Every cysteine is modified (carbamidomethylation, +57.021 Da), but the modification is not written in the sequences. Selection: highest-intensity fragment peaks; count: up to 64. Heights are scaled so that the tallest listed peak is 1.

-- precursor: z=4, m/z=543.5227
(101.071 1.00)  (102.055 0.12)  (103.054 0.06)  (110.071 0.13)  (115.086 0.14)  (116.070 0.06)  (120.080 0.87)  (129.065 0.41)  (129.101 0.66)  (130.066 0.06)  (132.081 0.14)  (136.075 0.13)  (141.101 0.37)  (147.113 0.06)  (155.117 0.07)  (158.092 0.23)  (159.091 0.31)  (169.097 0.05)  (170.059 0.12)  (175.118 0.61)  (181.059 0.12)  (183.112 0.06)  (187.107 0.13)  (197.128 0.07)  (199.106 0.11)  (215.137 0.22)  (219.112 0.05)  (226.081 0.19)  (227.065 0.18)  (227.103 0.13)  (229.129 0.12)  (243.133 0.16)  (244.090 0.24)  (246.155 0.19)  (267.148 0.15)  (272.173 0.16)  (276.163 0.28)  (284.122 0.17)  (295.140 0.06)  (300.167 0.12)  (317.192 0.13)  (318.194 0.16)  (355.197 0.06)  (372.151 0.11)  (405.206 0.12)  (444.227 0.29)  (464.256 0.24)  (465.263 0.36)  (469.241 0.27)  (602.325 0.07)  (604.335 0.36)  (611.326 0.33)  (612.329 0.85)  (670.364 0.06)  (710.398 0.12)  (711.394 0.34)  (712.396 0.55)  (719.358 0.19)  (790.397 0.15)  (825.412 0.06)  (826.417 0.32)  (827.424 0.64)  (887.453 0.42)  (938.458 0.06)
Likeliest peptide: LWKDCPELELPADAKETR - good, 90%
Formula: C95H151N25O31S; Share of listed intensity explained: 25%; Cleavages seen: 9 of 17; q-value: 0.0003; Protein match: Ribosomal silencing factor RsfS (rsfS, Q9RDK9); Residues: 108-125; Taxon: Streptomyces coelicolor; Neutral mass: 2170.062 Da; Residues the ladder does not order: L1-W2, K3-L10
Marked peaks:
175.12  y1+
276.16  y2+
405.21  y3+
267.15  y4++
604.34  y5+
719.36  y6+
790.40  y7+
887.45  y8+
444.23  y8++
300.17  b2+
158.09  y1-NH3+
272.17  a2+
284.12  int(PAD)
102.06  imm E
159.09  imm W

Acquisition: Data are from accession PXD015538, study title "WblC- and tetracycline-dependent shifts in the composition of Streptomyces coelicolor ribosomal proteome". Derived from Streptomyces coelicolor A3(2). Conditions of this sample: strain: A3(2); material: 70S ribosome fraction; genotype: wild type; treatment: untreated. Enzyme: trypsin. MS/MS on Q Exactive, fragmentation by HCD.